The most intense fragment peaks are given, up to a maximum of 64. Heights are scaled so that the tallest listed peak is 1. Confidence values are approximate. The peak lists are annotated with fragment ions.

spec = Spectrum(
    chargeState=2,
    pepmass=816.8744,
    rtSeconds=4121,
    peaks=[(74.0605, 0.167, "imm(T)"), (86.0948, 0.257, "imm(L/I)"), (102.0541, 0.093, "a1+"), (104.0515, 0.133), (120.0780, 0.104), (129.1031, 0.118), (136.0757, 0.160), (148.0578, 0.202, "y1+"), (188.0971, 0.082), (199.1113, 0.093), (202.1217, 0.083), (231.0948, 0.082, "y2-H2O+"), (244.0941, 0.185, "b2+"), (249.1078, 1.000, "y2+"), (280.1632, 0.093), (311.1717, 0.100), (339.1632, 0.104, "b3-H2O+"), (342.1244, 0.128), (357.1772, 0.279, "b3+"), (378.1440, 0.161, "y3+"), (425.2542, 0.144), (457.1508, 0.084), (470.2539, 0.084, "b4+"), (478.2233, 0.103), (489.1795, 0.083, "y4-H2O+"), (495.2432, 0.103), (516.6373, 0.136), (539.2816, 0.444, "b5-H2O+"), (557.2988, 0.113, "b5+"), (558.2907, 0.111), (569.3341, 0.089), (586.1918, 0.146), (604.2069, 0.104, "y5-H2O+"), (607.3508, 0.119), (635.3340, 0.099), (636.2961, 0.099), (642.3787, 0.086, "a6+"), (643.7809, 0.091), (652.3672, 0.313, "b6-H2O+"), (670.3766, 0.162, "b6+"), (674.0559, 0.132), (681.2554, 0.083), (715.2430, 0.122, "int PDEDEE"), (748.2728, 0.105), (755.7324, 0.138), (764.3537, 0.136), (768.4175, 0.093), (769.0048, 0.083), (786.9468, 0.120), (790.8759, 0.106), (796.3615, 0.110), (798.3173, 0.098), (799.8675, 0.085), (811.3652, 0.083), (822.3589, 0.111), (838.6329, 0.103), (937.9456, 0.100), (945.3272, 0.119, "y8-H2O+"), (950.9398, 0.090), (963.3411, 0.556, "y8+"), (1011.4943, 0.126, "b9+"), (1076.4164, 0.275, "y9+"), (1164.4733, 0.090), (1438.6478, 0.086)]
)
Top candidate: ENLISLPDEDEETE (prob. 90%)
Mods: none
Molecular formula: C67H105N15O32
Theoretical neutral mass: 1631.7050 Da
Bonds covered: 9 of 13
From protein: HTH iclR-type domain-containing protein (HFX_0292, I3R1C1)
Position in protein: 367-380
Species: Haloferax mediterranei
Measured neutral mass: 1631.734 Da
Order not fixed by the main ion series: E1-N2, P7-E9, D10-E11

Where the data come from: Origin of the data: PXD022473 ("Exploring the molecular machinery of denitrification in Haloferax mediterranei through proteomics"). The sample comes from Haloferax mediterranei ATCC 33500. The study characterises the membrane proteome of the haloarchaeon Haloferax mediterranei grown anaerobically with nitrate (denitrifying conditions). Membranes were solubilised with Triton X-100 into micelles, which were enriched for denitrification enzymes by two anion-exchange chromatography steps, and the crude extract and eluates were analysed by LC-MS/MS. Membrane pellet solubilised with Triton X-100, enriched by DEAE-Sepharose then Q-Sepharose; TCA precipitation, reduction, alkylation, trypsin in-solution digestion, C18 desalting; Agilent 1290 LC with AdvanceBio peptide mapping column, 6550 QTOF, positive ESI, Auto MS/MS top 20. Sample details: strain: R-4 (ATCC 33500); material: membrane fraction (detergent micelles); genotype: wild type; treatment: anaerobic with 50 mM nitrate (denitrifying); time: 6 days anaerobic incubation; medium: 20% salt water with 0.5% yeast extract; extract: Triton X-100 solubilised membrane proteins; method: reversed-phase peptide LC, positive ESI QTOF, Auto MS/MS. Proteolysis was carried out with trypsin. Peptides were fragmented with CID.